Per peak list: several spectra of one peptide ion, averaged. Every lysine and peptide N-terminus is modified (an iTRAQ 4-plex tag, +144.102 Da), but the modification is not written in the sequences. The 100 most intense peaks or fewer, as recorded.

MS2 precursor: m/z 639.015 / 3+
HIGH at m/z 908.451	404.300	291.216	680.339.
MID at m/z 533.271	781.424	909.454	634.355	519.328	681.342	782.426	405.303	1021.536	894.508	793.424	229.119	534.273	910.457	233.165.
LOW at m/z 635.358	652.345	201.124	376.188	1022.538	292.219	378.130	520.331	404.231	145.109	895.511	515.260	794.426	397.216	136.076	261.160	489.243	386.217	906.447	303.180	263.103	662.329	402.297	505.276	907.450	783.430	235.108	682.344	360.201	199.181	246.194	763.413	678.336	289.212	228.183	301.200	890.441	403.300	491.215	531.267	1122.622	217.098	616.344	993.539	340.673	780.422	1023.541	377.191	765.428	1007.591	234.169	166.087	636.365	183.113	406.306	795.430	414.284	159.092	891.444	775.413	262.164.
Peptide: GTTEFIDILFDDIK - very high
Calculated mass: 1914.0230 Da | Intensity explained: 92% | Backbone bonds with an ion: 12 of 13
Peaks accounted for: 145.109 is intact tag, 201.124 is int(ID-CO), 229.119 is int(ID), 233.165 is int(FI-CO), 234.169 is int(FI-CO) 13C, 235.108 is int(FD-CO), 261.160 is int(FI), 262.164 is int(FI) 13C, 263.103 is int(FD), 291.216 is y(1), 292.219 is y(1) 13C, 303.180 is b(2), 376.188 is int(FID), 377.191 is int(FID) 13C, 378.130 is int(FDD), 386.217 is b(3)-H2O, 404.231 is b(3), 404.300 is y(2), 405.303 is y(2) 13C, 406.306 is y(2) 13C2, 491.215 is int(LFDD), 505.276 is a(4), 515.260 is b(4)-H2O, 519.328 is y(3), 520.331 is y(3) 13C, 533.271 is b(4), 534.273 is b(4) 13C, 616.344 is y(4)-H2O, 634.355 is y(4), 635.358 is y(4) 13C, 636.365 is y(4) 13C2, 652.345 is a(5), 662.329 is b(5)-H2O, 680.339 is b(5), 681.342 is b(5) 13C, 682.344 is b(5) 13C2, 763.413 is y(5)-H2O, 765.428 is a(6), 775.413 is b(6)-H2O, 781.424 is y(5), 782.426 is y(5) 13C, 783.430 is y(5) 13C2, 793.424 is b(6), 794.426 is b(6) 13C, 795.430 is b(6) 13C2, 890.441 is b(7)-H2O, 891.444 is b(7)-H2O 13C, 894.508 is y(6), 895.511 is y(6) 13C, 908.451 is b(7), 909.454 is b(7) 13C, 910.457 is b(7) 13C2, 993.539 is a(8), 1007.591 is y(7), 1021.536 is b(8), 1022.538 is b(8) 13C, 1023.541 is b(8) 13C2, 1122.622 is y(8)

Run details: Sample origin: Plasmodium falciparum. Dissociation method: HCD.